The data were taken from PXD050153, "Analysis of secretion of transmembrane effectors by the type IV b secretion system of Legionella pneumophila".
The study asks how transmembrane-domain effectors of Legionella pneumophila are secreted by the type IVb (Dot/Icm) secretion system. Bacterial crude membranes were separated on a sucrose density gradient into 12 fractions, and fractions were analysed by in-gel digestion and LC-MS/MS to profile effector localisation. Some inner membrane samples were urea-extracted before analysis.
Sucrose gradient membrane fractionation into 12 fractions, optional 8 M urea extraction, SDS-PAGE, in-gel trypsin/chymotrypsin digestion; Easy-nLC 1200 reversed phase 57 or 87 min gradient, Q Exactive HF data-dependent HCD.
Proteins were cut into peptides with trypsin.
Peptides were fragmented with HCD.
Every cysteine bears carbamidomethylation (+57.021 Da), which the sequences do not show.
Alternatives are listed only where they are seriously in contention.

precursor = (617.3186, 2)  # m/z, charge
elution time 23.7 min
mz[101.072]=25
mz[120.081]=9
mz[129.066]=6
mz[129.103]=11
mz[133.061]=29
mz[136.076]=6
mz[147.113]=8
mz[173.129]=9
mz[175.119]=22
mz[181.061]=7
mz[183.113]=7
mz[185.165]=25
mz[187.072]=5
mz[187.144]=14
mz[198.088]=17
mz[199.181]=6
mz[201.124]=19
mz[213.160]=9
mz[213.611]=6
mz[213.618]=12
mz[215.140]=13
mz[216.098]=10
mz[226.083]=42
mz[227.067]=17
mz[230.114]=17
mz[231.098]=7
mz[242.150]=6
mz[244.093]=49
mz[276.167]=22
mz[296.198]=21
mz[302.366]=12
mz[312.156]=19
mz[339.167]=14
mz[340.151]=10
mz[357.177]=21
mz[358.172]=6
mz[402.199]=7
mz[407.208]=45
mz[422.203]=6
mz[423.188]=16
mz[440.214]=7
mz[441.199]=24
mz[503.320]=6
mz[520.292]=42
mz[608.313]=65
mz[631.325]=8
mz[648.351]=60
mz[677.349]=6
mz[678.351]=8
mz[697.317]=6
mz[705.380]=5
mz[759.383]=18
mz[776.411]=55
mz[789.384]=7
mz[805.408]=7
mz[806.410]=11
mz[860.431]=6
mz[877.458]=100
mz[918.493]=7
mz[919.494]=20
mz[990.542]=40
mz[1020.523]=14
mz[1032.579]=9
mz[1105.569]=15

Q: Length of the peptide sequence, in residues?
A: The peptide has 10 residues.

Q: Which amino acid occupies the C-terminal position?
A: Arginine (R)

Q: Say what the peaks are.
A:
* 175.119 = y_1
* 276.167 = y_2
* 407.208 = y_3
* 520.292 = y_4
* 648.351 = y_5
* 776.411 = y_6
* 877.458 = y_7
* 990.542 = y_8
* 1105.569 = y_9
* 244.093 = b_2
* 357.177 = b_3
* 631.325 = y_5-NH3
* 759.383 = y_6-NH3
* 860.431 = y_7-NH3
* 226.083 = b_2-H2O
* 227.067 = b_2-NH3
* 339.167 = b_3-H2O
* 340.151 = b_3-NH3
* 440.214 = b_4-H2O
* 441.199 = b_4-NH3
* 697.317 = b_6-NH3
* 101.072 = a_1
* 216.098 = a_2
* 608.313 = precursor-H2O++
* 187.144 = internal-IT-CO
* 215.140 = internal-IT
* 230.114 = internal-TQ
* 242.150 = internal-QI
* 358.172 = internal-TQQ

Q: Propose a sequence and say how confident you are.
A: QDITQQIMTR
Est. probability: 99%

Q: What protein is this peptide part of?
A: NADH-quinone oxidoreductase subunit J (O6C86_04675, A0AAP3HCY4), residues 196 to 205 (other genes whose proteins hold it: 5).

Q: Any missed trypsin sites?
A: Count: 0.

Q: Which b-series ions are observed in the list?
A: b2 and b3.